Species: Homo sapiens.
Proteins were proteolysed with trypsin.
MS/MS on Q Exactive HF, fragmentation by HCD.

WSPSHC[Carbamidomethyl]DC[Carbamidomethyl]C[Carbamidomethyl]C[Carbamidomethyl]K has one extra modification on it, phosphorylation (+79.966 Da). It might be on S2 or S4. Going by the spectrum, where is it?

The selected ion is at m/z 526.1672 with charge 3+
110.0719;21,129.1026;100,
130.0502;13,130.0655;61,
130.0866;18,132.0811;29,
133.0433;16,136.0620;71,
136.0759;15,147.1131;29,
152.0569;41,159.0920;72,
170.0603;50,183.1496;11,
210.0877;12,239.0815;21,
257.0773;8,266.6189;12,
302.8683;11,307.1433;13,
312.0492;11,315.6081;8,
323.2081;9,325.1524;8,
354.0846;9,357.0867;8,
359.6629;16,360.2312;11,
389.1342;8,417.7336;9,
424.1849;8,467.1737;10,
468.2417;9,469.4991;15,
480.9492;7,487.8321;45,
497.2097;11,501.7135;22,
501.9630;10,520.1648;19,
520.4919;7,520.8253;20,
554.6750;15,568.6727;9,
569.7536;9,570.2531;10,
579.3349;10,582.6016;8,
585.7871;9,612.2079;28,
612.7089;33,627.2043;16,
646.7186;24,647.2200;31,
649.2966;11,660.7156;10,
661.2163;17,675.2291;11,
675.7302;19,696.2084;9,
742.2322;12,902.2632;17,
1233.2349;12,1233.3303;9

The modification is placed on S2, which gives WS[Phospho]PSHC[Carbamidomethyl]DC[Carbamidomethyl]C[Carbamidomethyl]C[Carbamidomethyl]K. When tested against b2 at 354.0846 and y9 2+ at 612.2079, the placement at S2 holds and the placement at S4 does not.

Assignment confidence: near certain
Fragment ions:
147.1131,y1 +K
307.1433,y2 +C[Carbamidomethyl]
467.1737,y3 +C[Carbamidomethyl]
627.2043,y4 +C[Carbamidomethyl]
742.2322,y5 +D
902.2632,y6 +C[Carbamidomethyl]
520.1648,y7 2+ +H
612.2079,y9 2+ +PS
354.0846,b2 +WS[Phospho]
675.2291,b5 +PSH
129.1026,y1-H2O
130.0866,y1-NH3
554.6750,y8-H2O 2+
646.7186,y10-H3PO4 2+
520.4919,precursor-NH3 3+
110.0719,imm H
133.0433,imm C(cam)
159.0920,imm W
612.7089,y9 2+ isotope
647.2200,y10-H3PO4 2+ isotope